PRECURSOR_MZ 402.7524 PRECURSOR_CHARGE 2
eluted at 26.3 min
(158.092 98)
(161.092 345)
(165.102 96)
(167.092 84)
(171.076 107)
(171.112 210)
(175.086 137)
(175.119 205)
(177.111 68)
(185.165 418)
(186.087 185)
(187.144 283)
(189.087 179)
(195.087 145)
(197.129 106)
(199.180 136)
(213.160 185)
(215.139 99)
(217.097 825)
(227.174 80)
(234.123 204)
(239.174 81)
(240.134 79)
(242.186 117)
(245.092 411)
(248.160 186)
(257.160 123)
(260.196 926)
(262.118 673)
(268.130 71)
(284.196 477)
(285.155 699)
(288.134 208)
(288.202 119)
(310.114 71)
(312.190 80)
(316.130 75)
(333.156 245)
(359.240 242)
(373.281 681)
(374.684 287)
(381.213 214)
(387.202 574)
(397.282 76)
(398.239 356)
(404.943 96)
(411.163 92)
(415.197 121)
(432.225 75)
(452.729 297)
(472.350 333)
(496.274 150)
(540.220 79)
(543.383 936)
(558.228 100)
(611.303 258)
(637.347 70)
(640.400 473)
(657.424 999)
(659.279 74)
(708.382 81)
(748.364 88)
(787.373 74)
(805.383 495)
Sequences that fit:
#1 FNAVILK (99%)
Mods: none; Elemental formula: C39H65N9O9; Calculated mass: 803.4905 Da; Share of listed intensity explained: 49%; Order taken from the database: L6-K7
Assignments: 260.196 = y2, 373.281 = y3, 472.350 = y4, 543.383 = y5, 657.424 = y6, 262.118 = b2, 333.156 = b3, 432.225 = b4, 242.186 = y2-18, 640.400 = y6-17, 245.092 = b2-17, 316.130 = b3-17, 415.197 = b4-17, 234.123 = a2, 284.196 = AVI internal, 285.155 = NAV internal, 397.282 = AVIL internal, 398.239 = NAVI internal
Apparently also in the isolation window: STLVGHDTFTK [z=3] - 189.087 = b2, 248.160 = y2, 496.274 = y4, 611.303 = y5, 748.364 = y6, 805.383 = y7

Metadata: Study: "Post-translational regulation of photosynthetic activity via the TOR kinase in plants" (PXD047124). organism=Nicotiana benthamiana. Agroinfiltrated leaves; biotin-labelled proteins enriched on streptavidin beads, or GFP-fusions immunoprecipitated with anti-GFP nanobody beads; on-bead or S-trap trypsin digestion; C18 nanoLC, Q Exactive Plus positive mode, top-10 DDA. The sample: material: leaf; treatment: biotin labelling; time: 30 min; extract: streptavidin enrichment of biotinylated proteins. Proteins were cut into peptides with trypsin. Method used for fragmentation: HCD.